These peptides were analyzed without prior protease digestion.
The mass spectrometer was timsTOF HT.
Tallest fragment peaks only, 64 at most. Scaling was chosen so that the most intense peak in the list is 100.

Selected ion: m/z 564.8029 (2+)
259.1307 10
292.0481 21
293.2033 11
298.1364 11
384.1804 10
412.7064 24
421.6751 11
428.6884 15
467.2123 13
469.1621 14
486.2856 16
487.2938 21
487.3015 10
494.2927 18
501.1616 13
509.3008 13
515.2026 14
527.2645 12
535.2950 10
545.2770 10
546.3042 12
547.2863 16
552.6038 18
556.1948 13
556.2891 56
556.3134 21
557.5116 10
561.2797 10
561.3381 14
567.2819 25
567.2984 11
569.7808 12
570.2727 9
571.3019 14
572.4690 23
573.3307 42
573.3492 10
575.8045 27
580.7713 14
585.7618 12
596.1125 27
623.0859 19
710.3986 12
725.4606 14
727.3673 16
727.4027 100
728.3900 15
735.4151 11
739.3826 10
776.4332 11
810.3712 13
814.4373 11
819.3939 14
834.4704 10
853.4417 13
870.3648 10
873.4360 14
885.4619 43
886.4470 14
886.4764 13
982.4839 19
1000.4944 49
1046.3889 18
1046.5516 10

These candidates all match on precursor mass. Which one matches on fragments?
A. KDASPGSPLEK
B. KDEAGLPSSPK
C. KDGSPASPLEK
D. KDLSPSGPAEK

A

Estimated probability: 99%
Peak labels:
mz,ion
259.1307,y2-NH3
298.1364,b3-NH3
384.1804,b4-H2O
486.2856,y4
556.2891,prec-NH3^2+
573.3307,y5
727.4027,y7
814.4373,y8
853.4417,b9
885.4619,y9
982.4839,b10
1000.4944,y10